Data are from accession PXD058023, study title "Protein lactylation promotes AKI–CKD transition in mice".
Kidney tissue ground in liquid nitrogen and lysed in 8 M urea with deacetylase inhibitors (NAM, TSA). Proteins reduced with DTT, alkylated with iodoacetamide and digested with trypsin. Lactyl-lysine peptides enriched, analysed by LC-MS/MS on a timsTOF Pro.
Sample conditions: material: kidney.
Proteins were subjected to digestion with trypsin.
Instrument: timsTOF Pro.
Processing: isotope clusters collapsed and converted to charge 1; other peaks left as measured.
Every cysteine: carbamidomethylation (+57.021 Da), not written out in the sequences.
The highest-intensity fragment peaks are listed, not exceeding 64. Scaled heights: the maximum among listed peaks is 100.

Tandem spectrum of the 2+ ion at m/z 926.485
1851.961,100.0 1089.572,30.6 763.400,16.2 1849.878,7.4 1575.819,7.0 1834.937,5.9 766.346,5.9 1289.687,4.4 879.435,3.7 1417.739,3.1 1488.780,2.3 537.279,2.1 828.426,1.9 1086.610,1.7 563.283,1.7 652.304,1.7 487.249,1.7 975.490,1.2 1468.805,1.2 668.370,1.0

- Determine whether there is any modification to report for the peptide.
  Yes. To be listed: lactylation on K6.

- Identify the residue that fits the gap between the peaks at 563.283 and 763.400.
  The peaks are 200.117 apart, matching lysine (K) with lactylation with residue mass 200.116.

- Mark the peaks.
  1851.961: prec
1089.572: y9
763.400: b6
1575.819: y13
766.346: y6
1289.687: y10
879.435: y7
1417.739: y11
1488.780: y12
537.279: y4
1086.610: b9
563.283: b5
652.304: y5
487.249: internal SAQK(lac)
975.490: y8-NH3

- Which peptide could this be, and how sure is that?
  YLSAQK(lac)PLLNDSQFR
Confidence in the match: fairly high